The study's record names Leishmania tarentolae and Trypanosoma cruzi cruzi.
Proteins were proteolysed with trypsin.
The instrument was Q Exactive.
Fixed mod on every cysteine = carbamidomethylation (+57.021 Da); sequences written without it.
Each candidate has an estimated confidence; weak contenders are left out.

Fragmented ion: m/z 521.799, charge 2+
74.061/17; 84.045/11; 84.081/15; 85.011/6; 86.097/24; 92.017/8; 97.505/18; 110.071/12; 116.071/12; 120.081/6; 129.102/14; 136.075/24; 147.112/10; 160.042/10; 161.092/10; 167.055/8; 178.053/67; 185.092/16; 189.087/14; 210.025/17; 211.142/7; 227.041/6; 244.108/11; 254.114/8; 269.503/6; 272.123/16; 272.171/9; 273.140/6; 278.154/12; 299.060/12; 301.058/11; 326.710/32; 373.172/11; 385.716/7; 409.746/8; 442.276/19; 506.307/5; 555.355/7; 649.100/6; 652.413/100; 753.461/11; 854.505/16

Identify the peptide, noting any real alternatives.
TSTTPIAVPR
Probability: 99%

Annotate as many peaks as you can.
{"74.061": "a(1)", "86.097": "imm. L/I", "161.092": "a(2)", "189.087": "b(2)", "211.142": "internal-PI", "272.123": "b(3)-18", "272.171": "y(2)", "326.710": "y(6)(2+)", "373.172": "b(4)-18", "442.276": "y(4)", "555.355": "y(5)", "652.413": "y(6)", "753.461": "y(7)", "854.505": "y(8)"}

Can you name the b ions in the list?
b2.

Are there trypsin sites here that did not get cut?
Zero.

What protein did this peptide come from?
Thioredoxin-like fold domain-containing protein (C3747_11g544, A0A2V2XEX7, Trypanosoma cruzi), residues 112 to 121; it is shared, with other genes numbering 2.